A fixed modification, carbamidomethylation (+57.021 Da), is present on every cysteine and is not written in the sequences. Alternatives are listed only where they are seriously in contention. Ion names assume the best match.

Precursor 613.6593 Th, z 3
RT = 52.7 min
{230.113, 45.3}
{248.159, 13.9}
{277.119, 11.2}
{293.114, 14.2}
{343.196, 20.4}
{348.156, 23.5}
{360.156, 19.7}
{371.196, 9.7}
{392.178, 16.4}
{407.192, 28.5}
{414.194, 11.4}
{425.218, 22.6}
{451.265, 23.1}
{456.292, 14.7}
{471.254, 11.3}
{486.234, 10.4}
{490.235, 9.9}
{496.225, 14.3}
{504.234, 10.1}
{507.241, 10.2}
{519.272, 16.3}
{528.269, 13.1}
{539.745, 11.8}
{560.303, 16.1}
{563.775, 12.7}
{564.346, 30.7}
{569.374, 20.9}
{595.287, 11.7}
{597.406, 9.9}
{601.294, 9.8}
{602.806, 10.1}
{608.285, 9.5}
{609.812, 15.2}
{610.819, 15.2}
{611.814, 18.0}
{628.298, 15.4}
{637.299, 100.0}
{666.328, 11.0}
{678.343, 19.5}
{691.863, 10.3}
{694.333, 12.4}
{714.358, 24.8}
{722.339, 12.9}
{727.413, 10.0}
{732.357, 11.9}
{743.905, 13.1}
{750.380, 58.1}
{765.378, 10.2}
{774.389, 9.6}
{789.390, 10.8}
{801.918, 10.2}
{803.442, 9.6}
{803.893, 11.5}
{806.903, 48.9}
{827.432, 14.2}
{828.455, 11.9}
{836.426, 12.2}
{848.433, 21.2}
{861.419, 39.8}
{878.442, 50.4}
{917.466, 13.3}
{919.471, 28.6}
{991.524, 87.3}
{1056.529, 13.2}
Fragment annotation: 248.159 y2; 519.272 y5; 678.343 y13++; 806.903 y15++; 848.433 y8; 919.471 y9; 991.524 b9; 1056.529 y10
Leading candidate: LLWAIDAHASELGVDTK, 0.90
Chemical formula: C83H131N21O26
Precursor error: -0.7 ppm
Explained intensity: 20%
Cleavages seen: 7 of 16
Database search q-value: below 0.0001
Neutral mass: 1837.956 Da
Order not fixed by the main ion series: W3-A4, I5-A7, S10-L12, G13-D15, T16-K17

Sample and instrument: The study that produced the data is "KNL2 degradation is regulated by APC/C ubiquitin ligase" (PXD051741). Species of origin: Arabidopsis thaliana. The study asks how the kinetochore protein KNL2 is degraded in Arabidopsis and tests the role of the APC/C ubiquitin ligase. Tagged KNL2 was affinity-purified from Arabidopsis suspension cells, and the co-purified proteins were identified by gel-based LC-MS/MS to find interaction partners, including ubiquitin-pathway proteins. The enzyme used for digestion was trypsin. Run on maXis.